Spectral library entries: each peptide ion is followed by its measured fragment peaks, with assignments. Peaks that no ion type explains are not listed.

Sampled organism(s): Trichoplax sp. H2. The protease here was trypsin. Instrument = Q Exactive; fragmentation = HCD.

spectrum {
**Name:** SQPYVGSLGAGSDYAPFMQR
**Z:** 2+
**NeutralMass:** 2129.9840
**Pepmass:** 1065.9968
175.119   14 [y1]
216.098   32 [b2]
360.191   69 [PYV internal]
417.210   17 [PYVG internal]
476.214   23 [b4]
678.340   98 [y5]
958.452   68 [y18 2+]
1114.495   17 [y9]
1171.520   83 [y10]
1299.565   100 [y12]
1556.714   56 [y15]
1557.714   73 [y15 iso1]
}
Match probability: 99%